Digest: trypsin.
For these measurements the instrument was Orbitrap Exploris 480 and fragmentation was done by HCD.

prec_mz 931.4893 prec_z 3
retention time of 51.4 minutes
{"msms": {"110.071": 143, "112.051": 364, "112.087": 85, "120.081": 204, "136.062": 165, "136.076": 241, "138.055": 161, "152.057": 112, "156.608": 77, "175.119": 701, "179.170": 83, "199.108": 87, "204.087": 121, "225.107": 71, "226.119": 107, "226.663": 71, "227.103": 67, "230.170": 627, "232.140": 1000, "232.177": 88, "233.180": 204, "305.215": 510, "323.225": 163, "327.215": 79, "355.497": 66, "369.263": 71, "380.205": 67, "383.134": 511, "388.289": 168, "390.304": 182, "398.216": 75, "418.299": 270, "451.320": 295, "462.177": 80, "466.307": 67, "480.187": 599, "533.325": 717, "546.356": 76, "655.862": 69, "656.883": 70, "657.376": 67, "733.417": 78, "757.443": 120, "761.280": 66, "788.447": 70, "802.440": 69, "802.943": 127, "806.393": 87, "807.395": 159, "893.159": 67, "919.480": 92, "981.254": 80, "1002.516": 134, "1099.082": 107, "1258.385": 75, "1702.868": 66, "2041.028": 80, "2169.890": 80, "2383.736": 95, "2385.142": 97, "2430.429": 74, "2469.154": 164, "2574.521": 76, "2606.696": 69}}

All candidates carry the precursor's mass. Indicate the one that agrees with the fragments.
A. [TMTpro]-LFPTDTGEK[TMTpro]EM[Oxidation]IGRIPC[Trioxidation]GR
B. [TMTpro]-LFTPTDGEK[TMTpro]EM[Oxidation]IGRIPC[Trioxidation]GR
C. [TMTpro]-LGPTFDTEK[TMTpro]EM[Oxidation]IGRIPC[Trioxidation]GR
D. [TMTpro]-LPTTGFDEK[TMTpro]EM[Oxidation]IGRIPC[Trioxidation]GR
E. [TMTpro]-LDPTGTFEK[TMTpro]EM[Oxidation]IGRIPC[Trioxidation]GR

Candidate E: [TMTpro]-LDPTGTFEK[TMTpro]EM[Oxidation]IGRIPC[Trioxidation]GR. Compare the matched b and y ions: 7 for A, 7 for B, 7 for C, 7 for D and 9 for E.

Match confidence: 90%
Assignments:
m/z 112.09: Imm-R-NH3
m/z 120.08: Imm-F
m/z 175.12: y1
m/z 232.14: y2
m/z 305.22: intact tag
m/z 327.22: IGR internal
m/z 383.13: y3
m/z 390.30: a1
m/z 418.30: b1
m/z 462.18: y4-H2O
m/z 480.19: y4
m/z 533.33: b2
m/z 788.45: b5
m/z 806.39: y7
m/z 919.48: y8
m/z 1002.52: y9-CH4SO